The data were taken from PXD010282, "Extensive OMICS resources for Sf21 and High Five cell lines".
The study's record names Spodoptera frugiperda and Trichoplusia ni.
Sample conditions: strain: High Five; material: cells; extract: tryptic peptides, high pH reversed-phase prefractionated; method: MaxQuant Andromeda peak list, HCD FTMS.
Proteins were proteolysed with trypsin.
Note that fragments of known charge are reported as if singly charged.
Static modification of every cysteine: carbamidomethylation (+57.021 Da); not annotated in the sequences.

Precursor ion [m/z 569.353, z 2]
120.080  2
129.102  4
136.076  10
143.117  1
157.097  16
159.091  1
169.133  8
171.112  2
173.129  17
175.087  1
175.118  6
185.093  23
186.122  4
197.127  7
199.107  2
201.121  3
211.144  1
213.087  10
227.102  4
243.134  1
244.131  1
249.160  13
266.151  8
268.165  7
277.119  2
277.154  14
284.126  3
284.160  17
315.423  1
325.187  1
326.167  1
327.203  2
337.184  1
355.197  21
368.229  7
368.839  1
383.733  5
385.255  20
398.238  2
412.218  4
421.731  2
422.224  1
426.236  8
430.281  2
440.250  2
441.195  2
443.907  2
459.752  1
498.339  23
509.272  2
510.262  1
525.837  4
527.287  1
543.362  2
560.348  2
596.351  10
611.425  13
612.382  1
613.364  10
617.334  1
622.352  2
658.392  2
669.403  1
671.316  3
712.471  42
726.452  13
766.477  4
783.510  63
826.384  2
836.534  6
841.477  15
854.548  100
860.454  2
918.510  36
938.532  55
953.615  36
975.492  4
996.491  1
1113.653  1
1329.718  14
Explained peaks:
143.12	int. VA-CO
157.10	a2+
169.13	int. PV-CO
171.11	int. VA
175.12	y1+
185.09	b2+
197.13	int. PV
211.14	int. LP
244.13	int. AAT
266.15	b3-H2O+
268.17	int. PVA
284.16	b3+
327.20	a4+
337.18	b4-H2O+
355.20	b4+
368.23	y3-NH3+
385.26	y3+
398.24	a5+
426.24	b5+
440.25	int. PVAAT
498.34	y4+
509.27	b6-H2O+
525.84	y10++
527.29	b6+
560.35	parent-H2O++
611.43	y5+
622.35	b7-H2O+
712.47	y6+
766.48	y7-NH3+
783.51	y7+
836.53	y8-H2O+
854.55	y8+
953.62	y9+
ID: SPVAATLLPLR (99%)
Formula: C52H92N14O14 | Backbone bonds with an ion: 9 of 10 | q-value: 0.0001 | Protein: GMP synthase (glutamine-hydrolyzing) (LOC113499351, A0A7E5W4L0) | Observed mass: 1136.691 Da | Order not shown by the fragments: P9-L10